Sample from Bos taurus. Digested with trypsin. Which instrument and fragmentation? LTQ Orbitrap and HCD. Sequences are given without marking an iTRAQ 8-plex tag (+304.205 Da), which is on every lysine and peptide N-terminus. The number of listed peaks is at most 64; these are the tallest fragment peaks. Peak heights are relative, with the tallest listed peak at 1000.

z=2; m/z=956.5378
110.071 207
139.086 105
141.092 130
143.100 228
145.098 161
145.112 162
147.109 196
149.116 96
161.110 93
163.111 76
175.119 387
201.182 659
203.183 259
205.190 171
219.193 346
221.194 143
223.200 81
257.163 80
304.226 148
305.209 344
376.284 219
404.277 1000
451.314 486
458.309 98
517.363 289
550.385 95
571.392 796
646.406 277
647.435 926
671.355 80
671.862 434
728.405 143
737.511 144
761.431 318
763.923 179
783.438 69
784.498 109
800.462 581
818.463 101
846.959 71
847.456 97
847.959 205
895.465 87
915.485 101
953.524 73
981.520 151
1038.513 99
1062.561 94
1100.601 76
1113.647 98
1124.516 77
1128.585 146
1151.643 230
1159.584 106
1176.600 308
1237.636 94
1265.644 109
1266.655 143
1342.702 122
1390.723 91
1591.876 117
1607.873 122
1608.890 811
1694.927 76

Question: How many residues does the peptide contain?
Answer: 11 residues.

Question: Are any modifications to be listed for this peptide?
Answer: Yes. Present: deamidation on N4.

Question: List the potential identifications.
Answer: VIEN(+0.98)GYFHPVK - near certain

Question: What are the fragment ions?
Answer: 110.07 = Imm-H; 305.21 = whole tag; 376.28 = a1; 404.28 = b1; 451.31 = y1; 517.36 = b2; 550.39 = y2; 646.41 = b3; 647.44 = y3; 761.43 = b4; 784.50 = y4; 818.46 = b5; 953.52 = a6; 981.52 = b6; 1128.59 = b7; 1151.64 = y7; 1265.64 = b8; 1266.66 = y8

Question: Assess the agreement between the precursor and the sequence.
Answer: The calculated value is m/z 956.5431, and the resulting error is -5.5 ppm.

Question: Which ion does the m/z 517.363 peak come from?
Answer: m/z 517.363 is identified as b2, representing the first 2 residues (VI), charge 1+.